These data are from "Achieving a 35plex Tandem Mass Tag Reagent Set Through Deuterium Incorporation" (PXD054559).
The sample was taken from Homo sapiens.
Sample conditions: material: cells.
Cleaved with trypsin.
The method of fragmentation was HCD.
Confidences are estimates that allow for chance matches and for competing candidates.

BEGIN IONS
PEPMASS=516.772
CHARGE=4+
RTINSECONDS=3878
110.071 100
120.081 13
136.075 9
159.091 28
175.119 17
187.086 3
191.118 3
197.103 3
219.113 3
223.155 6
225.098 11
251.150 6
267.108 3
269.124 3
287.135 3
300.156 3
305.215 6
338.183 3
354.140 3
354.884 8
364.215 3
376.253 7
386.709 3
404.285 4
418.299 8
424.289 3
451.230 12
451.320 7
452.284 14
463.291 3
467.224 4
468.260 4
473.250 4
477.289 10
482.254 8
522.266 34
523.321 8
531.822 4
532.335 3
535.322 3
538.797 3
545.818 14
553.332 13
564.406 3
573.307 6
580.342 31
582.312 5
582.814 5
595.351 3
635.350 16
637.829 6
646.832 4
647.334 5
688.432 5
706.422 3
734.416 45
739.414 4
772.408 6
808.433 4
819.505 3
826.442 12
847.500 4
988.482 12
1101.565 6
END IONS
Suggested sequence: (tmtpro)-FTWSHLSEHLAFER
Assignment confidence: very strong, 99%
Modified residues: a TMTpro tag on the N-terminus; Theoretical neutral mass: 2063.0549 Da; Intensity explained: 67%; Backbone bonds with an ion: 12 of 13; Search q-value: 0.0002
Ion assignments: {"imm(H)": 110.07, "imm(F)": 120.08, "imm(W)": 159.09, "y1": 175.12, "int AF-CO": 191.12, "int SH-CO": 197.10, "int AF": 219.11, "int HL-CO": 223.16, "int SH": 225.10, "int HL": 251.15, "int EH": 267.11, "y2-NH3": 287.14, "cleaved tag": 305.22, "int SHL": 338.18, "int SEH": 354.14, "y6++": 386.71, "a1": 424.29, "y3": 451.23, "b1": 452.28, "int HLSE": 467.22, "b5-H2O++": 473.25, "b5++": 482.25, "y4": 522.27, "b2-H2O": 535.32, "b6++": 538.80, "b2": 553.33, "b7-H2O++": 573.31, "b7++": 582.31, "b7++ M+1": 582.81, "y5": 635.35, "b8-H2O++": 637.83, "b8++": 646.83, "b8++ M+1": 647.33, "b3": 739.41, "y6": 772.41, "b4-H2O": 808.43, "b4": 826.44, "y8": 988.48, "y9": 1101.57}